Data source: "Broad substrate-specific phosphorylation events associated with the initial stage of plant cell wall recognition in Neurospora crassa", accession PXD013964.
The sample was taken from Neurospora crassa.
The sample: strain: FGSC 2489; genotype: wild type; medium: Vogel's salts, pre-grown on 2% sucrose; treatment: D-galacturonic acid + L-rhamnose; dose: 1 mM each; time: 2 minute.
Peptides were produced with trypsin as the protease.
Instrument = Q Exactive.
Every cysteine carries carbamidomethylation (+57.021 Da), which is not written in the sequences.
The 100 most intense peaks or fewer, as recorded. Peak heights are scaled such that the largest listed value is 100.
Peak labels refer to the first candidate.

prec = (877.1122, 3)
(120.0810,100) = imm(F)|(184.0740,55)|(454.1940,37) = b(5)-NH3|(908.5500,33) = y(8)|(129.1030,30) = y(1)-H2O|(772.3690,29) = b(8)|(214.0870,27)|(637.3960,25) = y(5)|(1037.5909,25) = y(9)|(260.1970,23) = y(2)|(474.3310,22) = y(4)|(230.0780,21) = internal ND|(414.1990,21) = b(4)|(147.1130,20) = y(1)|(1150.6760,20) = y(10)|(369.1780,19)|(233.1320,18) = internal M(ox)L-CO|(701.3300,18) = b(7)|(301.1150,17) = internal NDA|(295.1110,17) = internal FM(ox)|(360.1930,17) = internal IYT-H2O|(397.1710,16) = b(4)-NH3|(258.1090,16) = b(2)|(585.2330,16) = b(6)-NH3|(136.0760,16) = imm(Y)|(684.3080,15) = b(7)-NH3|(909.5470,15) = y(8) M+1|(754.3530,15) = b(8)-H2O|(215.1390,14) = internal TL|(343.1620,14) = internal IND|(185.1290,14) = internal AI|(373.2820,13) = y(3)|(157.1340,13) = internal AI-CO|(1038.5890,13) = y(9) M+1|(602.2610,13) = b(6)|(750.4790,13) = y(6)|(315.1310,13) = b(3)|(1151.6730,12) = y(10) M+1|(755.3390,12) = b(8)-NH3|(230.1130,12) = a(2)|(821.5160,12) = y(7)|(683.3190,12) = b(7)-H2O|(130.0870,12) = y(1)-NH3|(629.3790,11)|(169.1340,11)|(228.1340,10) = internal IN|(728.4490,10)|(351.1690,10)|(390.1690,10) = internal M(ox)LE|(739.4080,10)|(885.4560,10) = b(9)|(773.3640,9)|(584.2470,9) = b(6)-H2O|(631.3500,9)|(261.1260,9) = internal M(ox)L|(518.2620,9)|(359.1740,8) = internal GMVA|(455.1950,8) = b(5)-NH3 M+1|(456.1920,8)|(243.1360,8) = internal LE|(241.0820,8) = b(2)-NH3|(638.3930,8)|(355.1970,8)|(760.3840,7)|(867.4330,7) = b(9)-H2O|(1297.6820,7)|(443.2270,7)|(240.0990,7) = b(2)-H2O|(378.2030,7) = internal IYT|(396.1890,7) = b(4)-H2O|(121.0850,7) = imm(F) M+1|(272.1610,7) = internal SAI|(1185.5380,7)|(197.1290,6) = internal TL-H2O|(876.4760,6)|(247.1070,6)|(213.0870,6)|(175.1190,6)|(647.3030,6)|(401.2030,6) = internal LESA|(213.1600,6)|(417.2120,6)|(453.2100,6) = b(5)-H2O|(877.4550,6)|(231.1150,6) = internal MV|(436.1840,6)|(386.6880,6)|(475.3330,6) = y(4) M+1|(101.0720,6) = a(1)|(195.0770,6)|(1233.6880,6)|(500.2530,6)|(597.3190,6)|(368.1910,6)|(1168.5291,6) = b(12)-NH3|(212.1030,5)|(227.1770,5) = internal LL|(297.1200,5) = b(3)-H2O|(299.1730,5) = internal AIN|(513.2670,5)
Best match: QEGVGMVAINDAFM(ox)LESAIYTLLK
Posterior probability: 0.99
Formula: C117H189N27O37S2; Error: -1.2 ppm; Explained intensity: 75%; Protein match: Farnesyl pyrophosphate synthase (fpp, Q92250); Position in protein: 113-136